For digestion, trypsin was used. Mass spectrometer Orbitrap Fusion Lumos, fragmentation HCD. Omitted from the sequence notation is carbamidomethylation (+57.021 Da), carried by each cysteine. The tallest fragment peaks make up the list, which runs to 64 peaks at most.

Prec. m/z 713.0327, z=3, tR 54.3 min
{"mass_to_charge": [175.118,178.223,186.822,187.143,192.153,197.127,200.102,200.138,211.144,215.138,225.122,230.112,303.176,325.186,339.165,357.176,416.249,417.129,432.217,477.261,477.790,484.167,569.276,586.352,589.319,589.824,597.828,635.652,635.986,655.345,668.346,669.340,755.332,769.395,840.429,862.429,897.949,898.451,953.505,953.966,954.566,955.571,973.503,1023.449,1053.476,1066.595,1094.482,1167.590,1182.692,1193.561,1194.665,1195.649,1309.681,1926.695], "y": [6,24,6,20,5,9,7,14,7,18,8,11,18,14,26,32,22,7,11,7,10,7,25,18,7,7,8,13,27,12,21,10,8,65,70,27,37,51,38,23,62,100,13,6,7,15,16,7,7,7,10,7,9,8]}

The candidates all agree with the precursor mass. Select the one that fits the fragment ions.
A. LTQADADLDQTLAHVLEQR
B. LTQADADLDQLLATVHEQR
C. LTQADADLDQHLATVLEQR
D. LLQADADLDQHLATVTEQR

Best fit: B
Matching b and y ions: 12 for A, 17 for B, 12 for C and 4 for D.

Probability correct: 99%
Fragment matches: {"175.118": "y1", "187.143": "a2", "197.127": "b2-H2O", "200.102": "int(QA)", "215.138": "b2", "230.112": "int(TQ)", "303.176": "y2", "325.186": "b3-H2O", "357.176": "int(LDQ)", "432.217": "y3", "477.261": "y8^2", "569.276": "y4", "589.319": "y10-NH3^2", "589.824": "y10-NH3^2 M+1", "597.828": "y10^2", "655.345": "y11^2", "668.346": "y5", "769.395": "y6", "840.429": "y7", "862.429": "y15^2", "897.949": "y16^2", "898.451": "y16^2 M+1", "953.505": "y8", "1053.476": "b10-H2O", "1066.595": "y9", "1194.665": "y10", "1309.681": "y11"}